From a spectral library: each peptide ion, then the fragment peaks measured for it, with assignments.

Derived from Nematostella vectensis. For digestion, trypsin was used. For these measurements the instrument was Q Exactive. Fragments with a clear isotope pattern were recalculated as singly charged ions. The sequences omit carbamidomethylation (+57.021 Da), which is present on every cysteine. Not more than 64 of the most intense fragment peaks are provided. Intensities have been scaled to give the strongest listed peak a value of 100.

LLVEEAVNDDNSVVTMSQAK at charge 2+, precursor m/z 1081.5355
185.165	2	internal LV-CO
199.181	13	a2
201.124	3	y2-NH3
210.025	4	?
212.041	2	?
213.159	5	internal LV
218.149	7	y2
227.175	34	b2
229.118	11	internal VE
259.092	5	internal EE
262.092	6	?
312.118	4	internal EEA-H2O
326.243	11	b3
330.131	10	internal EEA
342.203	7	internal LVE
346.209	4	y3
358.160	11	internal VEE
372.175	2	?
401.205	2	?
411.188	5	?
429.200	9	internal VEEA
433.240	33	y4
436.233	5	?
455.288	4	b4
471.246	8	internal LVEE
497.259	2	?
524.273	3	?
542.282	14	?
556.304	6	?
564.281	19	y5
584.330	7	b5
627.372	3	a6
637.355	2	b6-H2O
641.351	6	?
655.365	26	b6
665.329	64	y6
754.435	8	b7
764.395	39	y7
863.459	10	y8
864.474	5	?
885.471	4	?
950.497	14	y9
1063.478	3	?
1064.536	19	y10
1179.567	19	y11
1294.586	16	y12
1295.607	7	?
1390.622	2	y13-H2O
1391.608	9	y13-NH3
1392.631	9	?
1396.794	3	?
1396.806	2	?
1408.636	87	y13
1490.679	2	y14-NH3
1507.708	40	y14
1530.802	22	?
1532.797	3	?
1578.735	26	y15
1580.765	6	b15-H2O
1671.846	2	?
1672.831	6	?
1707.795	8	y16
1836.833	6	y17
2161.111	100	?
Posterior probability: 99%

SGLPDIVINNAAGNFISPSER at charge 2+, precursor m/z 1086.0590
175.119	12	y1
213.087	32	internal PD
214.118	9	?
228.134	4	internal IN
230.113	6	?
258.145	11	b3
298.176	12	internal ISP
304.161	3	y2
326.170	44	internal LPD
327.206	8	?
343.197	4	?
357.215	4	?
391.194	3	y3
397.244	9	?
424.218	4	?
425.238	28	internal PDIV
452.215	13	b5-H2O
470.224	17	b5
488.247	63	y4
510.332	4	?
537.304	4	?
538.324	11	internal PDIVI
551.283	5	?
555.315	18	a6
565.298	9	b6-H2O
569.293	7	?
575.278	81	y5
583.310	22	b6
652.363	3	internal PDIVIN
654.384	15	a7
664.366	7	b7-H2O
682.377	24	b7
688.361	15	y6
767.466	4	a8
795.464	9	b8
802.387	3	?
820.417	4	?
835.432	20	y7
892.466	3	?
950.482	3	?
1006.496	46	y9
1060.516	3	?
1076.445	5	?
1077.533	54	y10
1094.575	6	b11
1148.570	35	y11
1185.578	3	?
1262.613	35	y12
1359.634	11	y13-NH3
1376.656	95	y13
1472.710	9	y14-NH3
1489.739	100	y14
1500.710	5	?
1571.787	6	y15-NH3
1588.807	65	y15
1701.897	5	y16
1816.908	3	y17
1896.939	15	y18-NH3
1913.960	26	y18
1944.054	3	?
2173.076	6	?
2261.173	4	?
2371.160	6	?
2777.415	10	?
Posterior probability: 99%